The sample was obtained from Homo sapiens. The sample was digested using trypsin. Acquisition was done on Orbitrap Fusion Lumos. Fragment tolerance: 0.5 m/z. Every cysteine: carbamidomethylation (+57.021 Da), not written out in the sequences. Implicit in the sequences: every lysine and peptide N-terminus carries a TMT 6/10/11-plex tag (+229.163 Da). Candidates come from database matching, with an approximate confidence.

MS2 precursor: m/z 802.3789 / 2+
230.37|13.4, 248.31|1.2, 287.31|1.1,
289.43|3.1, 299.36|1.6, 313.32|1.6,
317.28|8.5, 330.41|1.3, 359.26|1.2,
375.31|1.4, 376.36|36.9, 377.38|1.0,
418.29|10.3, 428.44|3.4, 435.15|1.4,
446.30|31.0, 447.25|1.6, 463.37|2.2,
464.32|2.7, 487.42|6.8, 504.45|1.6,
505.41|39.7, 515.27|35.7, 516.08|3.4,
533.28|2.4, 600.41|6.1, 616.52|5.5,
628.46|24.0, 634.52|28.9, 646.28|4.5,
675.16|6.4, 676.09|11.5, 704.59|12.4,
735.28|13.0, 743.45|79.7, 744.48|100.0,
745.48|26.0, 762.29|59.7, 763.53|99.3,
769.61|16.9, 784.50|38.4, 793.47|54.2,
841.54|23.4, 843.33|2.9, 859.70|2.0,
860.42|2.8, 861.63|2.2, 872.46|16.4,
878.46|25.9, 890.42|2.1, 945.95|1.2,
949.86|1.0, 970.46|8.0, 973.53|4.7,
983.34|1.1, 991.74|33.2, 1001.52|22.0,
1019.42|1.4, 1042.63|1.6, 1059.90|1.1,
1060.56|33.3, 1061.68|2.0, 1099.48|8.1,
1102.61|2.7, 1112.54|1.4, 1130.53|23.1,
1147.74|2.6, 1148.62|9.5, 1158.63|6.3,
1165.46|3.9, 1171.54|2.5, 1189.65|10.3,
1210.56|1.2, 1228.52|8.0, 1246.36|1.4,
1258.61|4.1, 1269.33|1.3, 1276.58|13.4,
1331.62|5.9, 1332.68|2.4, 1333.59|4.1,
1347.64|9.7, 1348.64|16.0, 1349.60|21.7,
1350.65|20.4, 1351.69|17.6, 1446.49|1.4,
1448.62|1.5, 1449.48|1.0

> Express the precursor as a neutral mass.
1602.743 Da, which is the difference m/z − 1.00728 multiplied by 2.

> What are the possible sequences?
SES[Phospho]LDEEEK
Est. probability: 0.99

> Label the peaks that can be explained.
376.36 is y1 +K | 505.41 is y2 +E | 634.52 is y3 +E | 763.53 is y4 +E | 878.46 is y5 +D | 991.74 is y6 +L | 1158.63 is y7 +S[Phospho] | 317.28 is b1 +S | 446.30 is b2 +E | 841.54 is b5 +S[Phospho]LD | 970.46 is b6 +E | 1099.48 is b7 +E | 1228.52 is b8 +E | 616.52 is y3-H2O | 860.42 is y5-H2O | 973.53 is y6-H2O | 1060.56 is y7-H3PO4 | 1189.65 is y8-H3PO4 | 428.44 is b2-H2O | 515.27 is b3-H3PO4 | 628.46 is b4-H3PO4 | 743.45 is b5-H3PO4 | 872.46 is b6-H3PO4 | 1001.52 is b7-H3PO4 | 1130.53 is b8-H3PO4 | 289.43 is a1 | 418.29 is a2 | 793.47 is precursor-H2O²⁺ | 377.38 is y1 iso1 | 447.25 is b2 iso1 | 516.08 is b3-H3PO4 iso1 | 1061.68 is y7-H3PO4 iso1

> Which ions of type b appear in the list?
b1, b2, b5, b6, b7 and b8.

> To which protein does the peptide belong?
cAMP-regulated phosphoprotein 21 (ARPP21, Q9UBL0), residues 31 to 39.

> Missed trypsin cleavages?
It has none.

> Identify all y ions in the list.
y1, y2, y3, y4, y5, y6 and y7.